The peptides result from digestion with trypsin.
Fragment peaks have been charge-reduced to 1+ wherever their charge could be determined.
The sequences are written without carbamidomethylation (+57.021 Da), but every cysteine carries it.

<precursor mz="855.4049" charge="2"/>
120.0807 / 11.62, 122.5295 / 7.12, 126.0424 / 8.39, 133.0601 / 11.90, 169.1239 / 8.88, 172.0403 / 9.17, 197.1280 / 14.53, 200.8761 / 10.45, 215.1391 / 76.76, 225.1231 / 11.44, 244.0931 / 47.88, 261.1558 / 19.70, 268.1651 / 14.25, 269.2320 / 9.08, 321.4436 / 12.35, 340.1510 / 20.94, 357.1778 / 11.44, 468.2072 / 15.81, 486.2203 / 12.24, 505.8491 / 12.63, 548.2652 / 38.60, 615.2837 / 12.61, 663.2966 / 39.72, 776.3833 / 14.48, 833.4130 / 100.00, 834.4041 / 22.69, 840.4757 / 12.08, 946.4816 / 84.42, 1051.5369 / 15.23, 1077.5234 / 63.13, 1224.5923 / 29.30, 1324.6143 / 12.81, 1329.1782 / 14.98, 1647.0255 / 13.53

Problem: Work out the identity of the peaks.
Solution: y2 +NK 261.1558, y5 +GTE 548.2652, y6 +D 663.2966, y7 +L 776.3833, y8 +G 833.4130, y9 +L 946.4816, y10 +M 1077.5234, y11 +F 1224.5923, b4 486.2203, b2-H2O 225.1231, b3-H2O 340.1510, b4-H2O 468.2072, b5-H2O 615.2837, a2 215.1391, int(DQ) 244.0931, int(IDQ) 357.1778, imm(F) 120.0807

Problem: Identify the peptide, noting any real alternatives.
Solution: EIDQFMLGLDGTENK
How sure: 0.99

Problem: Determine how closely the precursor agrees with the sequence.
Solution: Error in ppm: -1.5 (calculated m/z 855.4062).

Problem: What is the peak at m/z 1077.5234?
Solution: Assignment for m/z 1077.5234: y10, i.e. the last 10 residues (MLGLDGTENK), charge 1+.